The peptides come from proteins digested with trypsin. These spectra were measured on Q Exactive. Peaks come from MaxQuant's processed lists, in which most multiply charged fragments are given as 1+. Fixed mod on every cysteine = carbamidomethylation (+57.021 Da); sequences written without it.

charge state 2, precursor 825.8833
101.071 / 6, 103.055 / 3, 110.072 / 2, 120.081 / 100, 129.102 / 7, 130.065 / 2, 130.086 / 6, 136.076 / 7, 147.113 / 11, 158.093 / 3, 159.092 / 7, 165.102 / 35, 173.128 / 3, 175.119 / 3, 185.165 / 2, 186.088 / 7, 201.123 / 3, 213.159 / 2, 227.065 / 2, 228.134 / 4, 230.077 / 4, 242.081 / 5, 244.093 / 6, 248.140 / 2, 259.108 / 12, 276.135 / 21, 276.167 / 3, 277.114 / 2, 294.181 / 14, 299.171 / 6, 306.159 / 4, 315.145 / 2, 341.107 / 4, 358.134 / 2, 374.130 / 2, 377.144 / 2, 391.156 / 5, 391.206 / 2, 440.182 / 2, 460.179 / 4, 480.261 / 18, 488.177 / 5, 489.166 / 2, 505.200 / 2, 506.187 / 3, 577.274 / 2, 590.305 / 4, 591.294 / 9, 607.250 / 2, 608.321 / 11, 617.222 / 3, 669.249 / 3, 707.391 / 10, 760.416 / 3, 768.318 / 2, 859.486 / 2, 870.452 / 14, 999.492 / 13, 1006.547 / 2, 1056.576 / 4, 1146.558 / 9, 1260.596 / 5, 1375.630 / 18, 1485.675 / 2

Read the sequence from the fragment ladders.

A neutral mass of 1649.752 Da follows from the precursor at m/z 825.8833 with charge 2+.

From a start of water plus a proton (19.018), the y ions read from the C-terminal end:
y1 147.113: +128.095 = K
y2 294.181: +147.068 = F
y3 480.261: +186.080 = W
y4 608.321: +128.060 = Q
y5 707.391: +99.070 = V
y6 870.452: +163.061 = Y
y7 999.492: +129.040 = E
y8 1146.558: +147.066 = F
y9 1260.596: +114.038 = N
y10 1375.630: +115.034 = D
Mass difference, last y ion to MH+: 275.13 = perhaps F + Q, or K + M(+15.99) (order unknown)

b series (read from the N-terminus; start 1.007, a proton):
b2 276.135: +275.128 = perhaps F + Q, or K + M(+15.99) (order unknown)
b3 391.156: +115.021 = D
b4 505.200: +114.044 = N

So far the sequence reads [275.128 Da]DNFEYVQWFK, with masses in place of the unread parts.

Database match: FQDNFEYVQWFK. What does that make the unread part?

- FQ: calculated 275.127, observed 275.128
Its calculated mass is 1649.751 Da, and the precursor gives 1649.752.

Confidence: 0.99
Fragment annotation:
101.071,Q immonium
120.081,F immonium
129.102,y1-H2O
130.086,y1-NH3
136.076,Y immonium
147.113,y1
159.092,W immonium
228.134,internal VQ
230.077,internal DN
244.093,internal QD
248.140,a2
259.108,b2-NH3
276.135,b2
294.181,y2
315.145,internal QW
358.134,internal QDN
374.130,b3-NH3
377.144,internal DNF
391.156,b3
440.182,internal FEY
480.261,y3
488.177,b4-NH3
505.200,b4
506.187,internal DNFE
577.274,internal YVQW
590.305,y4-H2O
591.294,y4-NH3
608.321,y4
707.391,y5
870.452,y6
999.492,y7
1146.558,y8
1260.596,y9
1375.630,y10
1485.675,y11-H2O